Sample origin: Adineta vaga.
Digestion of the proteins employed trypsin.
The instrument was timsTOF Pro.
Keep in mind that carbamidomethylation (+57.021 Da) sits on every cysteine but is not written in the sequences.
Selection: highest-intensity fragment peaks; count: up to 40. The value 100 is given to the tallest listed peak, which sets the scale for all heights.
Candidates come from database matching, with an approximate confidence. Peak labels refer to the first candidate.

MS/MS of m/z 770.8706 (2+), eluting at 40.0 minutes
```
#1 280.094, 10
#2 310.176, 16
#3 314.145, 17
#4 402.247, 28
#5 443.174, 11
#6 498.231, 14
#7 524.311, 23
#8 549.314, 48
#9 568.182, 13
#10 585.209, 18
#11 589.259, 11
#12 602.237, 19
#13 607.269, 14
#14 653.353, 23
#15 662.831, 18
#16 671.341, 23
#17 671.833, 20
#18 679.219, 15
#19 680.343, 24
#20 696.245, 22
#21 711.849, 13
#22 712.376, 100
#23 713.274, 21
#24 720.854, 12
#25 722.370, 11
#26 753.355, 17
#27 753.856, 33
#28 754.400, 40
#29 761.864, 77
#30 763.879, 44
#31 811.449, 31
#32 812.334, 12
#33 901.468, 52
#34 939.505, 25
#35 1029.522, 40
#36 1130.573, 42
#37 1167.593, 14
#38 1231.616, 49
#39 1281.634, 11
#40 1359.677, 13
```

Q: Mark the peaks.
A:
y4 402.247
y5 549.314
y6 712.376
y7 811.449
y8 939.505
y10 1167.593
y11 1281.634
b5 602.237
b5-NH3 585.209
b6-NH3 713.274
b7-NH3 812.334
parent-H2O^2 761.864

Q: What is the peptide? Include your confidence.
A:
- QMNNNQVYFGVAR (99%)